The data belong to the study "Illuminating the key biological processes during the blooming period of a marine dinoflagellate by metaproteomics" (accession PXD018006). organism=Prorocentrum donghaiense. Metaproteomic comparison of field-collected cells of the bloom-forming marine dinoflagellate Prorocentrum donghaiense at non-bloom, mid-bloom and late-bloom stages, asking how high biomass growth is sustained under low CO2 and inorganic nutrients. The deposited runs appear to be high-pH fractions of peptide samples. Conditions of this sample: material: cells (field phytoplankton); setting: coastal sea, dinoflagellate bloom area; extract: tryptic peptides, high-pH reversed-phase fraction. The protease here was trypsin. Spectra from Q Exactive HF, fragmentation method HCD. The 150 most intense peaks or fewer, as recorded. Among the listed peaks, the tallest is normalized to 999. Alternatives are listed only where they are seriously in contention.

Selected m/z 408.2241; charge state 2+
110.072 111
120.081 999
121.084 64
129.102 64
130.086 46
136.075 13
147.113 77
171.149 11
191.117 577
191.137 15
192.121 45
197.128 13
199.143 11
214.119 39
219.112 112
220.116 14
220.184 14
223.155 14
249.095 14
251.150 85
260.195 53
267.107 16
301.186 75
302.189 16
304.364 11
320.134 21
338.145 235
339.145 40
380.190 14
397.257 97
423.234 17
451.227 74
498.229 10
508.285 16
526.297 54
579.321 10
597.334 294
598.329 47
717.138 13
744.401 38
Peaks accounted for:
ion	m/z
y1 +K	147.113
y2 +L	260.195
y3 +H	397.257
y4 +E	526.297
y5 +A	597.334
y6 +F	744.401
b2 +AF	219.112
y1-H2O	129.102
y1-NH3	130.086
y4-H2O	508.285
y5-H2O	579.321
a2	191.117
internal HL-CO	223.155
internal EH-H2O	249.095
internal HL	251.150
internal EH	267.107
internal AEH-H2O	320.134
internal AEH	338.145
internal EHL	380.190
internal AEHL	451.227
imm. H	110.072
imm. F	120.081
imm. F+i	121.084
a2+i	192.121
b2+i	220.116
internal AEH+i	339.145
Top candidate: AFAEHLK, very high, 99%
Formula: C38H58N10O10; Theoretical neutral mass: 814.4337 Da; Error: -0.1 ppm; Backbone bonds with an ion: 6 of 6; Precursor neutral mass: 814.434 Da; Stretches of unproven order: none